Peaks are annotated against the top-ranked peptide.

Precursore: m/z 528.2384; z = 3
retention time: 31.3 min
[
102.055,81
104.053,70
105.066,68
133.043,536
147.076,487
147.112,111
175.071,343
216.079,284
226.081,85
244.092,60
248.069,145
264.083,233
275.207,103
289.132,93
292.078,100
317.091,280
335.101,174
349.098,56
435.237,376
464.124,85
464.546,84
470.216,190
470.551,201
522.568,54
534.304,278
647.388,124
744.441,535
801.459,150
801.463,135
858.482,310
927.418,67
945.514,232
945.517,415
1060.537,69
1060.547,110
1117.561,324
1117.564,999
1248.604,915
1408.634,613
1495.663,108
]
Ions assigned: 147.112 = y1; 275.207 = y2; 435.237 = y3; 534.304 = y4; 647.388 = y5; 744.441 = y6; 801.463 = y7; 858.482 = y8; 945.517 = y9; 1060.547 = y10; 1117.564 = y11; 1248.604 = y12; 1408.634 = y13; 470.216 = y13+++; 1495.663 = y14; 175.071 = b2; 335.101 = b3; 317.091 = b3-H2O; 147.076 = a2; 248.069 = int(SC[Carbamidomethyl]); 264.083 = int(C[Carbamidomethyl]M-CO); 289.132 = int(C[Carbamidomethyl]K); 292.078 = int(C[Carbamidomethyl]M); 349.098 = int(C[Carbamidomethyl]MG); 464.124 = int(C[Carbamidomethyl]MGD); 104.053 = M immonium; 133.043 = C(cam) immonium; 470.551 = y13+++ isotope
Best candidate: SSC[Carbamidomethyl]MGDSGGPLVC[Carbamidomethyl]KK
Reliability: 99%
Calculated monoisotopic mass: 1581.6949 Da
Error: -1.0 ppm
Explained intensity: 84%
Backbone bonds with an ion: 14 of 14
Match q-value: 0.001
Cleavage: one end was not made by the enzyme
Stretches of unproven order: none

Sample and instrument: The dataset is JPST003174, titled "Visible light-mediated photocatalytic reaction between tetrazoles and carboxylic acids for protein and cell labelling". Enzyme used for proteolysis: trypsin. Spectra were acquired by HCD fragmentation.